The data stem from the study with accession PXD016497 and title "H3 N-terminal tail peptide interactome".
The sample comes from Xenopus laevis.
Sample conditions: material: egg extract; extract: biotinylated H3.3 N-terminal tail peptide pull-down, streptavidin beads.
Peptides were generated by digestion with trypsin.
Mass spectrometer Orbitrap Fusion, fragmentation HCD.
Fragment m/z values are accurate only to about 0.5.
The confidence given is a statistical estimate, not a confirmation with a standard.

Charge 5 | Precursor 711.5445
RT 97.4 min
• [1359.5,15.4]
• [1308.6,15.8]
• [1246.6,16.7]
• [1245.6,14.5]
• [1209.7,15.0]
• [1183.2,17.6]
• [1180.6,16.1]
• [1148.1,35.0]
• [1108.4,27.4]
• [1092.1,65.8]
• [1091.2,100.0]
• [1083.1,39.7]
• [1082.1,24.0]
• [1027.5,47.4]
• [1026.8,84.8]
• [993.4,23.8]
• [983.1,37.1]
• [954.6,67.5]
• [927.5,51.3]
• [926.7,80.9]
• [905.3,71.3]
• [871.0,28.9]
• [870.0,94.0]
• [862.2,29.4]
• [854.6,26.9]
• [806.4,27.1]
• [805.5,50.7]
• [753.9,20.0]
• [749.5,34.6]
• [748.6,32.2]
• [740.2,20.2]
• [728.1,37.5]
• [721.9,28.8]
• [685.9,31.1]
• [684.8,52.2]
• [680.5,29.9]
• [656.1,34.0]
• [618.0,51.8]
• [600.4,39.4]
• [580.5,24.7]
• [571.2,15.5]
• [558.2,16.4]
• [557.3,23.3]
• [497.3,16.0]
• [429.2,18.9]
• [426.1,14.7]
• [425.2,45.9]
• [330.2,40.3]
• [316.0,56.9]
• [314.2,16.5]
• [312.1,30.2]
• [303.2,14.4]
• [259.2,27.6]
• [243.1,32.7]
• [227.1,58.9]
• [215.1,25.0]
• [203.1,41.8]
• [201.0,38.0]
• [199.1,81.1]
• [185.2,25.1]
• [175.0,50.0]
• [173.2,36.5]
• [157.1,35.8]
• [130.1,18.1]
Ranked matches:
- MALIQMGSVEEAIESLIELHNHDMGENHHLR (prob. 99%)
Mods: none
Chemical formula: C150H241N45O49S3
Calculated monoisotopic mass: 3552.6912 Da
Precursor mass error: -1.4 ppm
Explained intensity: 48%
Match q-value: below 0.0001
Observed mass: 3552.686 Da
Labelled peaks: 175.0 is y1, 425.2 is y3, 805.5 is y6, 862.2 is y7, 993.4 is y8, 497.3 is y8++, 1108.4 is y9, 1245.6 is y10, 1359.5 is y11, 680.5 is y11++, 870.0 is y14++, 926.7 is y15++, 618.0 is y15+++, 983.1 is y16++, 1026.8 is y17++, 684.8 is y17+++, 1091.2 is y18++, 1183.2 is y20++, 203.1 is b2, 316.0 is b3, 429.2 is b4, 215.1 is b4++, 557.3 is b5, 854.6 is b23+++, 157.1 is y1-H2O, 1082.1 is y18-H2O++, 426.1 is y3 iso1, 806.4 is y6 iso1